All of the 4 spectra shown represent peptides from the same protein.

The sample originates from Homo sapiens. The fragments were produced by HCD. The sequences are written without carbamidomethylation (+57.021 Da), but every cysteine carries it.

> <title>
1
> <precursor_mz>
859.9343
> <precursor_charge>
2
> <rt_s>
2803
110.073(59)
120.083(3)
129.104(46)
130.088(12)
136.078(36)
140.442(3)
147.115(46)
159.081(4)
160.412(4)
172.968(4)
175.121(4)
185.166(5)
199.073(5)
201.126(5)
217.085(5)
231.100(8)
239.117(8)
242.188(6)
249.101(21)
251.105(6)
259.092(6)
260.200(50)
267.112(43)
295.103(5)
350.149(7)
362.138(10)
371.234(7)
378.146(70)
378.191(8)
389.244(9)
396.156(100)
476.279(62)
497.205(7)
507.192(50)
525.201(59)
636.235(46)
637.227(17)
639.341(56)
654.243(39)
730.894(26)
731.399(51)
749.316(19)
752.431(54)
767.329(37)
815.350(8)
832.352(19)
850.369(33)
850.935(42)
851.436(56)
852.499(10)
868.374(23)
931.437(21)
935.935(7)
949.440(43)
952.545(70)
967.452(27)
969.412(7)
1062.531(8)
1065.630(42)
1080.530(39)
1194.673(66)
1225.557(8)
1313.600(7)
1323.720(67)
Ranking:
1. Q(deam)EHEELTVLYSELK, confident, 99%
Ions assigned:
* 110.07 = imm(H)
* 129.10 = y1-H2O
* 130.09 = y1-NH3
* 136.08 = imm(Y)
* 147.12 = y1
* 199.07 = int SE-H2O
* 201.13 = int TV
* 217.09 = int SE
* 231.10 = a2
* 239.12 = int EH-CO
* 242.19 = y2-H2O
* 249.10 = int EH-H2O
* 251.11 = int YS
* 259.09 = b2
* 260.20 = y2
* 267.11 = int EH
* 371.23 = y3-H2O
* 378.15 = b3-H2O
* 389.24 = y3
* 396.16 = b3
* 476.28 = y4
* 497.21 = a4
* 507.19 = b4-H2O
* 525.20 = b4
* 636.24 = b5-H2O
* 639.34 = y5
* 654.24 = b5
* 730.89 = y12++
* 749.32 = b6-H2O
* 752.43 = y6
* 767.33 = b6
* 850.37 = b7-H2O
* 850.94 = precursor-H2O++
* 851.44 = precursor-H2O++ M+1
* 868.37 = b7
* 949.44 = b8-H2O
* 952.55 = y8
* 967.45 = b8
* 1062.53 = b9-H2O
* 1065.63 = y9
* 1080.53 = b9
* 1194.67 = y10
* 1313.60 = b11-NH3
* 1323.72 = y11

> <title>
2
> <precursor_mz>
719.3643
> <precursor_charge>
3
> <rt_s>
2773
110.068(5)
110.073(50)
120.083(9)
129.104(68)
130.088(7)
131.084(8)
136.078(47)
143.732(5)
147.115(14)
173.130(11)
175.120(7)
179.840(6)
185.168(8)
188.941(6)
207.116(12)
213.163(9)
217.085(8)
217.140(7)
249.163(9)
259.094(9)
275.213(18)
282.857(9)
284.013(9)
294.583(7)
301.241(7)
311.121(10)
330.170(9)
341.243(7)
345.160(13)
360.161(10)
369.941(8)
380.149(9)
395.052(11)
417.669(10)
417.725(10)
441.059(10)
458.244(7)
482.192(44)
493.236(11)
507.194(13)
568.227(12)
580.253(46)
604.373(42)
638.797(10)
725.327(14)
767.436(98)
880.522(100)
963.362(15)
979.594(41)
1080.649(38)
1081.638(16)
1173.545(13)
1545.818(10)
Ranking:
1. (ac)-MHQEHEELTVLYSELKK, confident, 99%
Ions assigned:
* 110.07 = imm(H)
* 129.10 = y1-H2O
* 130.09 = y1-NH3
* 136.08 = imm(Y)
* 147.12 = y1
* 185.17 = int VL-CO
* 213.16 = int VL
* 217.09 = int SE
* 259.09 = int EE
* 275.21 = y2
* 311.12 = b2
* 330.17 = int SEL
* 380.15 = int YSE
* 417.67 = b6++
* 482.19 = b7++
* 493.24 = int LYSE
* 568.23 = b4
* 580.25 = b9-H2O++
* 604.37 = y5
* 638.80 = b10++
* 767.44 = y6
* 880.52 = y7
* 963.36 = b7
* 979.59 = y8
* 1080.65 = y9

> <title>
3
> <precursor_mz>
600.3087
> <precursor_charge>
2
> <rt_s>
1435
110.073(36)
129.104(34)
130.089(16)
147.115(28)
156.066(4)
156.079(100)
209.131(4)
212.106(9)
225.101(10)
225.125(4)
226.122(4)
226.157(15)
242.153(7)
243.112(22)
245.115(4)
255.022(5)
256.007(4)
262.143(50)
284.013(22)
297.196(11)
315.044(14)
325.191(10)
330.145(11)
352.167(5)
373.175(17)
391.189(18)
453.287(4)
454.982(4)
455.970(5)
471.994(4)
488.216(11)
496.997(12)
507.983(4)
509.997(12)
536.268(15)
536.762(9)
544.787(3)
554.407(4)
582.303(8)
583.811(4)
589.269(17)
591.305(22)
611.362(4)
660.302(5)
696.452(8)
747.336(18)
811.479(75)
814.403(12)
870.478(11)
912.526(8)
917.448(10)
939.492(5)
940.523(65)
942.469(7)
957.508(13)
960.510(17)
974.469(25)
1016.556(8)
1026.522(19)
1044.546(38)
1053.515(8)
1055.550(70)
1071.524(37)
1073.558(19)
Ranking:
1. KPGGLSATGTSSH, confident, 99%
Ions assigned:
* 110.07 = imm(H)
* 156.08 = y1
* 209.13 = b2-NH3
* 212.11 = int PGG
* 225.10 = y2-H2O
* 226.16 = b2
* 243.11 = y2
* 325.19 = int PGGL
* 330.15 = y3
* 453.29 = b5
* 488.22 = y5
* 536.27 = y12++
* 589.27 = y6
* 591.31 = precursor-H2O++
* 611.36 = b7
* 660.30 = y7
* 747.34 = y8
* 870.48 = b10
* 917.45 = y10
* 939.49 = b11-H2O
* 957.51 = b11
* 974.47 = y11
* 1016.56 = a12
* 1026.52 = b12-H2O
* 1044.55 = b12
* 1053.52 = y12-H2O
* 1071.52 = y12

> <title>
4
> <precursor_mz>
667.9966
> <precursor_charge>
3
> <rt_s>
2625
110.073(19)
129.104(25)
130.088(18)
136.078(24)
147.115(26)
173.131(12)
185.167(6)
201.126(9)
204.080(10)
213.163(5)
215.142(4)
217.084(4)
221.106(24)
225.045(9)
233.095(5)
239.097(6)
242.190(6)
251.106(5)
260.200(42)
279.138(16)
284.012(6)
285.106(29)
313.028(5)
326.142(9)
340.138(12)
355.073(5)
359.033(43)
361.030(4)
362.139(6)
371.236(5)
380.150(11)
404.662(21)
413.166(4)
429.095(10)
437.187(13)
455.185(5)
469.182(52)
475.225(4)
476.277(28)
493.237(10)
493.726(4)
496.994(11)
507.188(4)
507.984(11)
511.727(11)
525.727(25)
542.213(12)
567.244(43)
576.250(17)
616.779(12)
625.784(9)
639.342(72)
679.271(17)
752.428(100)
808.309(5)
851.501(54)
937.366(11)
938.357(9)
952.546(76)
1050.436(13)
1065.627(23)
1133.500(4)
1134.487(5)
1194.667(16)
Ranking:
1. M(ox)HQEHEELTVLYSELK, confident, 99%
Ions assigned:
* 110.07 = imm(H)
* 129.10 = y1-H2O
* 130.09 = y1-NH3
* 136.08 = imm(Y)
* 147.12 = y1
* 173.13 = int TV-CO
* 185.17 = int VL-CO
* 201.13 = int TV
* 213.16 = int VL
* 215.14 = int LT
* 217.08 = int SE
* 221.11 = b2-CH4SO
* 233.10 = int YS-H2O
* 242.19 = y2-H2O
* 251.11 = int YS
* 260.20 = y2
* 285.11 = b2
* 340.14 = b5++
* 362.14 = int YSE-H2O
* 371.24 = y3-H2O
* 380.15 = int YSE
* 404.66 = b6++
* 413.17 = b3
* 469.18 = b7++
* 476.28 = y4
* 493.24 = int LYSE
* 525.73 = b8++
* 542.21 = b4
* 567.24 = b9-H2O++
* 576.25 = b9++
* 616.78 = b10-H2O++
* 625.78 = b10++
* 639.34 = y5
* 679.27 = b5
* 752.43 = y6
* 808.31 = b6
* 851.50 = y7
* 937.37 = b7
* 952.55 = y8
* 1050.44 = b8
* 1065.63 = y9
* 1194.67 = y10

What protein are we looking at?
Fc receptor-like protein 3 (FCRL3, Q96P31).

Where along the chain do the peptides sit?
KPGGLSATGTSSH (602-614), MHQEHEELTVLYSELK (681-696), MHQEHEELTVLYSELKK (681-697), QEHEELTVLYSELK (683-696).

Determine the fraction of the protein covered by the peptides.
The sequence coverage is 30 of 734 residues, equal to 4%.